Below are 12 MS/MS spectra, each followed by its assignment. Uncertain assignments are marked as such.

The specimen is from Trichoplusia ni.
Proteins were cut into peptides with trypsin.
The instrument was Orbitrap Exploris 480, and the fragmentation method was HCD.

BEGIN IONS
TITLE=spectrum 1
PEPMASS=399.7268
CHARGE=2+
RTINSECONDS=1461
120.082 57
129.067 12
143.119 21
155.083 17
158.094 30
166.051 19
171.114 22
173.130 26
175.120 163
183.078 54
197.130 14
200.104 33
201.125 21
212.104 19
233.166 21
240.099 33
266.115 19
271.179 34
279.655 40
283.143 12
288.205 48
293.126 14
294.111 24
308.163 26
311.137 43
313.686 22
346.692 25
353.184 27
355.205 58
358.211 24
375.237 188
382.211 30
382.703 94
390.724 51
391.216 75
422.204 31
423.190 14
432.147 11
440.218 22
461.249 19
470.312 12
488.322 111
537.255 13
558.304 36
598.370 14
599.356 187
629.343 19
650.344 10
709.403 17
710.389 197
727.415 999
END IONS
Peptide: AQ[Ammonia-loss]QLSIR - medium, 65%; or AQQ[Ammonia-loss]LSIR - very low, 10%; or anything else - very low, 25%
These differ only in where the modification sits.
Assignments (top candidate):
mz,ion
175.12,y(1)
288.21,y(2)
375.24,y(3)
488.32,y(4)
727.42,y(6)
183.08,b(2)
311.14,b(3)
158.09,y(1)-NH3
271.18,y(2)-NH3
358.21,y(3)-NH3
470.31,y(4)-H2O
598.37,y(5)-H2O
599.36,y(5)-NH3
709.40,y(6)-H2O
710.39,y(6)-NH3
355.21,y(6)-H2O++
166.05,b(2)-NH3
293.13,b(3)-H2O
294.11,b(3)-NH3
155.08,a(2)
283.14,a(3)
390.72,prec-H2O++
391.22,prec-NH3++
173.13,internal LS-CO
201.13,internal LS
212.10,internal Q[Ammonia-loss]Q-CO
240.10,internal Q[Ammonia-loss]Q
353.18,internal Q[Ammonia-loss]QL
440.22,internal Q[Ammonia-loss]QLS

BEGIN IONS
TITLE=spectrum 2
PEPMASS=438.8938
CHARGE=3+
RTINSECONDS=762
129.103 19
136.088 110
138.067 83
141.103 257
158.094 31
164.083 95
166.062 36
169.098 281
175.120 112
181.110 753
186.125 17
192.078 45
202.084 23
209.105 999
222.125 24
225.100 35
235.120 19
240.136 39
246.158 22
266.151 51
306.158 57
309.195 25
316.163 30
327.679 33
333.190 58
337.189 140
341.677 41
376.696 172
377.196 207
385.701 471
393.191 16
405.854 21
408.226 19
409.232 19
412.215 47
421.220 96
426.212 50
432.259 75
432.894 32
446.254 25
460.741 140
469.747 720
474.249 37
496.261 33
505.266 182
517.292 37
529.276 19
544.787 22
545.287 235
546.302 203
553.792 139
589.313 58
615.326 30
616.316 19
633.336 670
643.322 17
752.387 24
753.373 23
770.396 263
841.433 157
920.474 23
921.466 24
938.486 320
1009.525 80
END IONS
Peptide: HAPAPAHSNVSAR - high, 99%
Bond coverage: 12 of 12
Assignments:
mz,ion
175.12,y(1)
246.16,y(2)
333.19,y(3)
432.26,y(4)
546.30,y(5)
633.34,y(6)
770.40,y(7)
385.70,y(7)++
841.43,y(8)
421.22,y(8)++
938.49,y(9)
469.75,y(9)++
1009.53,y(10)
505.27,y(10)++
553.79,y(11)++
589.31,y(12)++
209.11,b(2)
306.16,b(3)
377.20,b(4)
474.25,b(5)
545.29,b(6)
341.68,b(7)++
158.09,y(1)-NH3
316.16,y(3)-NH3
529.28,y(5)-NH3
615.33,y(6)-H2O
752.39,y(7)-H2O
753.37,y(7)-NH3
376.70,y(7)-H2O++
412.22,y(8)-H2O++
920.47,y(9)-H2O
921.47,y(9)-NH3
460.74,y(9)-H2O++
496.26,y(10)-H2O++
544.79,y(11)-H2O++
181.11,a(2)
446.25,a(5)
517.29,a(6)
432.89,prec-H2O+++
141.10,internal AP-CO
169.10,internal AP
202.08,internal SN
225.10,internal HS
240.14,internal APA
266.15,internal PAP
337.19,internal APAP
393.19,internal PAHS

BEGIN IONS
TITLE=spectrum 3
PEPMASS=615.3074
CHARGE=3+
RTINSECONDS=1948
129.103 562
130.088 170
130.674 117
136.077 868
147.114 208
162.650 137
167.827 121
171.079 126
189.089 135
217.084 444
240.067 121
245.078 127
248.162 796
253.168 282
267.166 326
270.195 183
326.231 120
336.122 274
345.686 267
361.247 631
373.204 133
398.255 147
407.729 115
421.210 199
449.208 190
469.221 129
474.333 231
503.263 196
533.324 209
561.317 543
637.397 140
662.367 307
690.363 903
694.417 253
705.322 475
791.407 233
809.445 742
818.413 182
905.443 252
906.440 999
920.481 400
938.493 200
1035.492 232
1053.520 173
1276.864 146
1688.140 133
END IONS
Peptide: IRQYETDEN[Deamidated]GYIITK - high, 99%
Bond coverage: 13 of 14
Assignments:
mz,ion
147.11,y(1)
248.16,y(2)
361.25,y(3)
474.33,y(4)
637.40,y(5)
694.42,y(6)
809.45,y(7)
938.49,y(8)
1053.52,y(9)
270.20,b(2)
398.26,b(3)
561.32,b(4)
690.36,b(5)
345.69,b(5)++
791.41,b(6)
906.44,b(7)
1035.49,b(8)
129.10,y(1)-H2O
130.09,y(1)-NH3
920.48,y(8)-H2O
253.17,b(2)-NH3
533.32,a(4)
662.37,a(5)
189.09,internal TD-CO
217.08,internal TD
245.08,internal DE
336.12,internal N[Deamidated]GY
449.21,internal N[Deamidated]GYI
136.08,immonium Y

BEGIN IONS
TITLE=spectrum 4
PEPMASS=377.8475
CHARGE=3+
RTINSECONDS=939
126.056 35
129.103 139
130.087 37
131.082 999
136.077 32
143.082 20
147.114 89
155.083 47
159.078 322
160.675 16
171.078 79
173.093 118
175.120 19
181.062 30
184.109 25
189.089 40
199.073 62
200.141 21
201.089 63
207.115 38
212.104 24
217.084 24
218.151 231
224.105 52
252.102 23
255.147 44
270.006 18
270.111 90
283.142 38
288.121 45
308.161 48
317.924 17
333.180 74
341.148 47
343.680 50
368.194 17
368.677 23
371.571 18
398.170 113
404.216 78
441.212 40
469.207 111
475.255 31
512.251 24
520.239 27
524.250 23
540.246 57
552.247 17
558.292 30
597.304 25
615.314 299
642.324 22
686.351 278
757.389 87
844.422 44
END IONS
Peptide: SAESAAGT[Dehydrated]AADAK - fairly high, 90%
Bond coverage: 11 of 12
Assignments:
mz,ion
147.11,y(1)
218.15,y(2)
333.18,y(3)
404.22,y(4)
475.26,y(5)
558.29,y(6)
615.31,y(7)
308.16,y(7)++
686.35,y(8)
343.68,y(8)++
757.39,y(9)
844.42,y(10)
159.08,b(2)
288.12,b(3)
129.10,y(1)-H2O
130.09,y(1)-NH3
200.14,y(2)-H2O
597.30,y(7)-H2O
270.11,b(3)-H2O
131.08,a(2)
143.08,internal AA
155.08,internal T[Dehydrated]A
173.09,internal AE-CO
189.09,internal ES-CO
199.07,internal ES-H2O
201.09,internal AE
212.10,internal AGT[Dehydrated]
217.08,internal ES
283.14,internal AAGT[Dehydrated]
341.15,internal T[Dehydrated]AAD

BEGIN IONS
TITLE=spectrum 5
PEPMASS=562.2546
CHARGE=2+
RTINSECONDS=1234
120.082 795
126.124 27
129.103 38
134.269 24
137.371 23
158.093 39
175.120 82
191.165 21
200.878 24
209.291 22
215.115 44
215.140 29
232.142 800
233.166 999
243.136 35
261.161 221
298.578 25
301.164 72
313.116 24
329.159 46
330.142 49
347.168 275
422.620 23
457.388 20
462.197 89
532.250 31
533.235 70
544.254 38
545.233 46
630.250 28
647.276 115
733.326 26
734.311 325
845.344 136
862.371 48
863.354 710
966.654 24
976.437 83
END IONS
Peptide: FIESNADN[Deamidated]GR - high, 99%
Bond coverage: 9 of 9
Assignments:
mz,ion
175.12,y(1)
232.14,y(2)
347.17,y(3)
462.20,y(4)
533.24,y(5)
647.28,y(6)
734.31,y(7)
863.35,y(8)
976.44,y(9)
261.16,b(2)
158.09,y(1)-NH3
215.12,y(2)-NH3
329.16,y(3)-H2O
330.14,y(3)-NH3
630.25,y(6)-NH3
845.34,y(8)-H2O
233.17,a(2)
215.14,internal IE-CO
243.14,internal IE
120.08,immonium F

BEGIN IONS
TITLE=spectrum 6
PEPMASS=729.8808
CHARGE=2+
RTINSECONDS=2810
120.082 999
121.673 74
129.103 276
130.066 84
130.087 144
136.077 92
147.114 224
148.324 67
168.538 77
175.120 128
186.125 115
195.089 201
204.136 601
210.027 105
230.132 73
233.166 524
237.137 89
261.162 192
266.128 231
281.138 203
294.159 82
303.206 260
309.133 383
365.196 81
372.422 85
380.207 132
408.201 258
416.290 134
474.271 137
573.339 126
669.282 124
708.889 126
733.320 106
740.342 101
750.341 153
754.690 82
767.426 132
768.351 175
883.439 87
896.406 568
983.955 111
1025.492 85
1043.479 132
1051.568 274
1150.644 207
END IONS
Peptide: [Carbamyl]-AGHVC[Carbamidomethyl]TVQFLVGK - fairly high, 85%; or anything else - very low, 15%
Bond coverage: 9 of 12
Assignments:
mz,ion
147.11,y(1)
204.14,y(2)
303.21,y(3)
416.29,y(4)
1051.57,y(9)
1150.64,y(10)
309.13,b(3)
408.20,b(4)
669.28,b(6)
768.35,b(7)
896.41,b(8)
1043.48,b(9)
129.10,y(1)-H2O
130.09,y(1)-NH3
186.13,y(2)-H2O
750.34,b(7)-H2O
281.14,a(3)
380.21,a(4)
195.09,internal GH
233.17,internal FL-CO
237.14,internal HV
261.16,internal FL
294.16,internal GHV
120.08,immonium F

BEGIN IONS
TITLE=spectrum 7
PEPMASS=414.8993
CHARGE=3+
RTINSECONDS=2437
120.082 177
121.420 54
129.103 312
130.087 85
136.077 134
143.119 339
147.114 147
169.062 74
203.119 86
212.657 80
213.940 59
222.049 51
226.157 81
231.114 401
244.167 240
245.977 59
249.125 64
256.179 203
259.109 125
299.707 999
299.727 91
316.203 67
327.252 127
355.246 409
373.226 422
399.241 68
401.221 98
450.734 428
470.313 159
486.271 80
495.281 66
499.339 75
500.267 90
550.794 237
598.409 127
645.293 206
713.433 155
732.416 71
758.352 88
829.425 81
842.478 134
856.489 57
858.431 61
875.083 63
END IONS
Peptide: GIT[Dehydrated]FEDVRVPK - medium, 80%; or anything else - very low, 20%
Assignments:
mz,ion
147.11,y(1)
244.17,y(2)
499.34,y(4)
598.41,y(5)
299.71,y(5)++
713.43,y(6)
842.48,y(7)
495.28,y(8)++
401.22,b(4)
645.29,b(6)
450.73,b(8)++
500.27,b(9)++
129.10,y(1)-H2O
130.09,y(1)-NH3
486.27,y(8)-H2O++
143.12,a(2)
226.16,a(3)
373.23,a(4)
203.12,internal T[Dehydrated]F-CO
231.11,internal T[Dehydrated]F
256.18,internal VR
355.25,internal VRV
120.08,immonium F

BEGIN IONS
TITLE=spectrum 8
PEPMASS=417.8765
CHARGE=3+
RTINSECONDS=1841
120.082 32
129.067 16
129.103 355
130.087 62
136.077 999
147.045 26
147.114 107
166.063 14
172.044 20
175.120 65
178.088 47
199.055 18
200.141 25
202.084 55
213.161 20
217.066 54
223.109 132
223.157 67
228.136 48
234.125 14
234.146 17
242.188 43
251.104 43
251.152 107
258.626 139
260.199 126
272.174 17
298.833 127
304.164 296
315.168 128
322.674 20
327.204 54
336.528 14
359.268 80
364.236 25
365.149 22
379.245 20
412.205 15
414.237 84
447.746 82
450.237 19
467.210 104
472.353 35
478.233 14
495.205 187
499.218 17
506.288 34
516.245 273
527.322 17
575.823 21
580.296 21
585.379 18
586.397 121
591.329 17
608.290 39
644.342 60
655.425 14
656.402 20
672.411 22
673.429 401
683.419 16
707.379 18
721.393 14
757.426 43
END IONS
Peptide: C[Pyro-carbamidomethyl]TLHLKPDER - medium, 70%; or anything else - very low, 30%
Assignments:
mz,ion
175.12,y(1)
304.16,y(2)
516.25,y(4)
258.63,y(4)++
644.34,y(5)
322.67,y(5)++
757.43,y(6)
447.75,y(7)++
298.83,y(7)+++
336.53,y(8)+++
495.21,b(4)
608.29,b(5)
499.22,y(4)-NH3
217.07,a(2)
467.21,a(4)
580.30,a(5)
412.21,prec-NH3+++
364.24,internal LHL
379.25,internal HLK

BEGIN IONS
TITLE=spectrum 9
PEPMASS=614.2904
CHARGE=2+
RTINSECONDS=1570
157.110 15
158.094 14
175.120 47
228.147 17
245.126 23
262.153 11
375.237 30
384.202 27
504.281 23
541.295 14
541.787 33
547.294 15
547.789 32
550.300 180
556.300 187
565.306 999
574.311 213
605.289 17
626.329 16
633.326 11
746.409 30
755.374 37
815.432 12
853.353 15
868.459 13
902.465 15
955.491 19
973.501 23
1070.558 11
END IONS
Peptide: RAS[Phospho]SLEELSR - low, 55%; or RASS[Phospho]LEELSR - low, 40%
These differ only in where the modification sits.
Assignments (top candidate):
mz,ion
175.12,y(1)
262.15,y(2)
375.24,y(3)
504.28,y(4)
633.33,y(5)
746.41,y(6)
228.15,b(2)
853.35,b(7)
157.11,y(1)-H2O
158.09,y(1)-NH3
245.13,y(2)-NH3
815.43,y(7)-H2O
902.47,y(8)-H3PO4
973.50,y(9)-H3PO4
384.20,b(4)-H3PO4
626.33,b(6)-H3PO4
755.37,b(7)-H3PO4
868.46,b(8)-H3PO4
955.49,b(9)-H3PO4
565.31,prec-H3PO4++
605.29,prec-H2O++

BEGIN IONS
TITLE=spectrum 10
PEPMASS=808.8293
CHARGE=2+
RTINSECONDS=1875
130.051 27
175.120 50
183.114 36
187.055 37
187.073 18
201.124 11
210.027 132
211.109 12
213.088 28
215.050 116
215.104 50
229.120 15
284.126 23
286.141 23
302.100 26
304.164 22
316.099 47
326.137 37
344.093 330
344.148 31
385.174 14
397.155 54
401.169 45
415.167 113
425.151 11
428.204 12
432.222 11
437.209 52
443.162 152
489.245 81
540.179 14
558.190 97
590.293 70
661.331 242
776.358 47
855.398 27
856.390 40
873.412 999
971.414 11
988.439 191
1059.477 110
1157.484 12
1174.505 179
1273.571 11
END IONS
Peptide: C[Pyro-carbamidomethyl]AEVDADPDATGQER - medium, 75%; or anything else - very low, 25%
Assignments:
mz,ion
175.12,y(1)
304.16,y(2)
432.22,y(3)
489.25,y(4)
590.29,y(5)
661.33,y(6)
776.36,y(7)
873.41,y(8)
437.21,y(8)++
988.44,y(9)
1059.48,y(10)
1174.51,y(11)
1273.57,y(12)
215.05,b(2)
344.09,b(3)
443.16,b(4)
558.19,b(5)
855.40,y(8)-H2O
856.39,y(8)-NH3
428.20,y(8)-H2O++
971.41,y(9)-NH3
1157.48,y(11)-NH3
425.15,b(4)-H2O
540.18,b(5)-H2O
187.06,a(2)
316.10,a(3)
415.17,a(4)
187.07,internal DA
201.12,internal EV-CO
211.11,internal EV-H2O
213.09,internal DP
215.10,internal VD
229.12,internal EV
284.13,internal ADP
286.14,internal VDA
302.10,internal DAD
326.14,internal EVD-H2O
344.15,internal EVD
385.17,internal PDAT
401.17,internal VDAD

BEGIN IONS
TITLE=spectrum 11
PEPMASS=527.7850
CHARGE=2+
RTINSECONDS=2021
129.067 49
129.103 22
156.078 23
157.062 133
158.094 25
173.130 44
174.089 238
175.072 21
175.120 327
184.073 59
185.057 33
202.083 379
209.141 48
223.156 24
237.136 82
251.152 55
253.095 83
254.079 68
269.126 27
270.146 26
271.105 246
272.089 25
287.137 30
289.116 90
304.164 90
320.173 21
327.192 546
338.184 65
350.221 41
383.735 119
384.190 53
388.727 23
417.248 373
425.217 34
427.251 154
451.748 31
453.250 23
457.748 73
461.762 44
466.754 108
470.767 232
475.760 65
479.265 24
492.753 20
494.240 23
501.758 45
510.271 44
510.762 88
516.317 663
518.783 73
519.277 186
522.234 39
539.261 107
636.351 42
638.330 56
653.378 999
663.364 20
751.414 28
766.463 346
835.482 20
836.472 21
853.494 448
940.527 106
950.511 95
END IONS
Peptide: NSSLHVLER - high, 99%
Bond coverage: 8 of 8
Assignments:
mz,ion
175.12,y(1)
304.16,y(2)
417.25,y(3)
516.32,y(4)
653.38,y(5)
327.19,y(5)++
766.46,y(6)
383.74,y(6)++
853.49,y(7)
427.25,y(7)++
940.53,y(8)
470.77,y(8)++
202.08,b(2)
289.12,b(3)
539.26,b(5)
638.33,b(6)
751.41,b(7)
158.09,y(1)-NH3
287.14,y(2)-NH3
636.35,y(5)-NH3
835.48,y(7)-H2O
836.47,y(7)-NH3
461.76,y(8)-H2O++
184.07,b(2)-H2O
185.06,b(2)-NH3
271.11,b(3)-H2O
272.09,b(3)-NH3
384.19,b(4)-H2O
522.23,b(5)-NH3
174.09,a(2)
518.78,prec-H2O++
519.28,prec-NH3++
157.06,internal SS-H2O
175.07,internal SS
209.14,internal HV-CO
223.16,internal LH-CO
237.14,internal HV
251.15,internal LH
320.17,internal SLH-H2O
338.18,internal SLH
350.22,internal LHV
425.22,internal SSLH
479.27,internal HVLE

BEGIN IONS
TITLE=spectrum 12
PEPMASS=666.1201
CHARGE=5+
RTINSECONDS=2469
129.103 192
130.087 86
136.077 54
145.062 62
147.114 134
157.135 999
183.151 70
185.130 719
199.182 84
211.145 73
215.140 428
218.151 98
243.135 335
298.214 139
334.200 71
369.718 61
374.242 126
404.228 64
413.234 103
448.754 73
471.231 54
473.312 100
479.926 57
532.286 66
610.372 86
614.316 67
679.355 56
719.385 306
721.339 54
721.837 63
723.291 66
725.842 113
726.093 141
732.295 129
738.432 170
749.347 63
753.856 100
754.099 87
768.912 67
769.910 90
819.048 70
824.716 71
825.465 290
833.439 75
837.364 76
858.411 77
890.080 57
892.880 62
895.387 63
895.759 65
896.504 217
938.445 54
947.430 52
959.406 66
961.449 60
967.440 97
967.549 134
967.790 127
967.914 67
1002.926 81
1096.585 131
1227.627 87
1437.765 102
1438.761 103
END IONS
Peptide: ALLESGANVEDHNEN[Deamidated]GHTPLMEAASAGHVGVAK - medium, 65%; or ALLESGAN[Deamidated]VEDHNENGHTPLMEAASAGHVGVAK - very low, 15%; or ALLESGANVEDHN[Deamidated]ENGHTPLMEAASAGHVGVAK - very low, 15%
These differ only in where the modification sits.
Assignments (top candidate):
mz,ion
147.11,y(1)
218.15,y(2)
374.24,y(4)
473.31,y(5)
610.37,y(6)
334.20,y(7)++
738.43,y(8)
369.72,y(8)++
825.47,y(9)
413.23,y(9)++
896.50,y(10)
448.75,y(10)++
967.55,y(11)
1096.59,y(12)
1227.63,y(13)
614.32,y(13)++
1437.77,y(15)
719.39,y(15)++
479.93,y(15)+++
769.91,y(16)++
824.72,y(24)+++
895.76,y(26)+++
938.45,y(28)+++
185.13,b(2)
298.21,b(3)
129.10,y(1)-H2O
130.09,y(1)-NH3
404.23,y(9)-H2O++
157.14,a(2)
145.06,internal SG
183.15,internal PL-CO
211.15,internal PL
215.14,internal LE-CO
243.14,internal LE
471.23,internal PLME
1438.76,y(15) isotope